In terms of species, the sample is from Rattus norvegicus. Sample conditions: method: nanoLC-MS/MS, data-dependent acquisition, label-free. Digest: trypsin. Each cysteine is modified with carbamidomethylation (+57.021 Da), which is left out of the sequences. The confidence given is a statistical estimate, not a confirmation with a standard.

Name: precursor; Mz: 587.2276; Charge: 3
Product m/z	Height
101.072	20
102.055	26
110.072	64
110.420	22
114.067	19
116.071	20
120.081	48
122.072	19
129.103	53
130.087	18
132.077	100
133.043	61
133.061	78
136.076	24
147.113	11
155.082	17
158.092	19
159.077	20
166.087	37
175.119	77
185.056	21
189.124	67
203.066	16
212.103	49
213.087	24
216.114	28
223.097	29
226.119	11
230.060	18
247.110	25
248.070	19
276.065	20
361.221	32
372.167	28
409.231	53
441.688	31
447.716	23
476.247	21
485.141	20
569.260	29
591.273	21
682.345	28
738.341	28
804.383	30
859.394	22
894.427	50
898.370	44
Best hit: DCSDGSDEPDLCPHR
Confidence: 0.90
Competing matches: none found
Mods: only the fixed ones
Theoretical neutral mass: 1758.6574 Da
Bonds covered: 6 of 14
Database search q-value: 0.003
Observed mass: 1758.661 Da
Ion assignments: imm. E (102.055) | imm. H (110.072) | imm. C(cam) (133.043) | y1-NH3 (158.092) | y1 (175.119) | a2 (248.070) | b2 (276.065) | y3 (409.231) | y7(2+) (447.716) | y4 (569.260) | y5 (682.345) | y7 (894.427)